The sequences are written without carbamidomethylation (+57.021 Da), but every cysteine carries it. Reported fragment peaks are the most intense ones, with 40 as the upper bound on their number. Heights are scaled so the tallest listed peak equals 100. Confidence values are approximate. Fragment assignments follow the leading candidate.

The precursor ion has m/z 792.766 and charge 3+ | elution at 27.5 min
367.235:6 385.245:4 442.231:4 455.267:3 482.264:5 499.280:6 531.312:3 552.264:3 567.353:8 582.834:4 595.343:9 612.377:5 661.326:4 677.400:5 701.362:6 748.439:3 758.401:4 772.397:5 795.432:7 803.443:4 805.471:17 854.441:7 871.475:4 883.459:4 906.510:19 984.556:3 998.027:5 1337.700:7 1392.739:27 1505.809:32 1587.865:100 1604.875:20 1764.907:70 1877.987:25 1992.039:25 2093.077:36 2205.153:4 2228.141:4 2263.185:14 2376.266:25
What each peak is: [(367.235, "b4-H2O"), (385.245, "b4"), (482.264, "b5-NH3"), (499.280, "b5"), (595.343, "b6-NH3"), (612.377, "b6"), (677.400, "y5"), (748.439, "y6"), (772.397, "b7"), (805.471, "y7"), (854.441, "b8-NH3"), (871.475, "b8"), (906.510, "y8"), (984.556, "b9"), (1392.739, "y14"), (1505.809, "y15"), (1587.865, "y16-NH3"), (1604.875, "y16"), (1764.907, "y17"), (1877.987, "y18"), (1992.039, "y19"), (2093.077, "y20"), (2263.185, "y22"), (2376.266, "precursor")]
Peptide call: LGITNLCVIGGDGSLTGANLFRK, 0.99
Mods: only the fixed ones; Elemental formula: C103H174N30O32S; Matched intensity: 87%; Bonds covered: 12 of 22; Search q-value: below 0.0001; From protein: ATP-dependent 6-phosphofructokinase, platelet type (Pfkp, Q9WUA3); Species: Mus musculus; Observed mass: 2375.276 Da; Order not shown by the fragments: G2-I3, G10-L15, N19-K23

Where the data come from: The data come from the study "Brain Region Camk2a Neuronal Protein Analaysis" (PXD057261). Derived from Mus musculus. Conditions of this sample: extract: BONCAT-labelled protein enrichment (DBCO beads). The proteins were cleaved with trypsin. The instrument used was timsTOF Pro.